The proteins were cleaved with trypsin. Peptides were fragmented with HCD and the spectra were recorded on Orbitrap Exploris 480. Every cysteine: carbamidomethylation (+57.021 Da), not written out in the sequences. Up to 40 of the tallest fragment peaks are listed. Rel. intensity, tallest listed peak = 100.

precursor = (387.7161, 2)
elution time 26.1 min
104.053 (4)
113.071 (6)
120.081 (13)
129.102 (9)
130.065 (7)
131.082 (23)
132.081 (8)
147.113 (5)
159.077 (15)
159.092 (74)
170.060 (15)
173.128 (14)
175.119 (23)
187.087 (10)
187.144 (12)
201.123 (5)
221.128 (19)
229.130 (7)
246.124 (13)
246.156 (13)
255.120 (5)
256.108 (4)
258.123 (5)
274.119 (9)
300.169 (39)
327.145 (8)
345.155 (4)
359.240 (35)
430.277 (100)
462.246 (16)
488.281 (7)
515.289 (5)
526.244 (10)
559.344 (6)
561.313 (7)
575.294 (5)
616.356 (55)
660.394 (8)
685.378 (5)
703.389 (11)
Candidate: ASWAIAR
How sure: secure
Formula: C35H55N11O9 | Calculated mass: 773.4184 Da | Precursor mass error: -1.0 ppm | Residues the ladder does not order: none
Assigned peaks: {"a2": 131.082, "b2": 159.077, "Imm-W": 159.092, "y1": 175.119, "y2-NH3": 229.130, "internal SW-CO": 246.124, "y2": 246.156, "internal SW-H2O": 256.108, "internal WA": 258.123, "internal SW": 274.119, "y5-NH3 2+": 300.169, "b3-H2O": 327.145, "b3": 345.155, "y3": 359.240, "y4": 430.277, "y5": 616.356, "y6-H2O": 685.378, "y6": 703.389}